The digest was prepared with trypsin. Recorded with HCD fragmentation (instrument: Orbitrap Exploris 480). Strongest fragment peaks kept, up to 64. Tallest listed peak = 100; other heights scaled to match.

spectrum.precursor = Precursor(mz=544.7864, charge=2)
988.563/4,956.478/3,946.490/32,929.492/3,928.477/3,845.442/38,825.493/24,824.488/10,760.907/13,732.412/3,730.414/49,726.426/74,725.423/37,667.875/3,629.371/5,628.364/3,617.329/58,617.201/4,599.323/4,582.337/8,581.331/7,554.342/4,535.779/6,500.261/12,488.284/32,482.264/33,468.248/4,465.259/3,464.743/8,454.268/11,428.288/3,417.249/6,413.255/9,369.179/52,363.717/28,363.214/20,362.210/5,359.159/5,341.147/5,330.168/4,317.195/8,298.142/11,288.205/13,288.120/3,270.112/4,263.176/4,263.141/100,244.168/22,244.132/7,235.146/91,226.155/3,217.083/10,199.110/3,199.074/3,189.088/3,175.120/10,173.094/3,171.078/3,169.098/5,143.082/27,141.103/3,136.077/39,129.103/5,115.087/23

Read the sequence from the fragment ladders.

Precursor: m/z 544.7864; charge: 2+; neutral mass: 1087.558 Da.

y series, reading in from the C-terminus, initial value water plus a proton (19.018):
y1 175.120: +156.102 = R
y2 288.205: +113.085 = L/I
y3 417.249: +129.044 = E
y4 488.284: +71.035 = A
y5 617.329: +129.045 = E
y6 730.414: +113.085 = L/I
y7 845.442: +115.028 = D
y8 946.490: +101.048 = T
Remainder from the last y ion to MH+: 142.08 = tentatively A + A

b ladder, read from the N-terminal end, beginning with a proton (1.007):
b2 143.082: +142.075 = tentatively A + A
b3 244.132: +101.050 = T
b4 359.159: +115.027 = D

Reading, N- to C-terminus: [gap 142.075]TDLEAELR (unresolved stretches are given as masses). I and L are not distinguished.

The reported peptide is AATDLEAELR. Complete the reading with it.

Gap 142.075 -> AA (142.074)
Calculated mass 1087.551 Da; observed 1087.558 Da.

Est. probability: 99%
Identified fragments: y5 (617.329), y6 (730.414), y7 (845.442), y4 (488.284), y8 (946.490), b2 (143.082), a2 (115.087), y2 (288.205), y9-H2O++ (500.261), y1 (175.120), y8-H2O++ (464.743), b3 (244.132), y3 (417.249), precursor-H2O++ (535.779), b4-H2O (341.147), b4 (359.159), internal TDL (330.168), y5-H2O (599.323), internal ATD-H2O (270.112), internal ATD (288.120), y8-H2O (928.477)
Likely interfering peptide: VYVPAEAIPK (2+, m/z 543.82): y2 (244.168), b2 (263.141), b3 (362.210), y4 (428.288), y7 (725.423), y8 (824.488)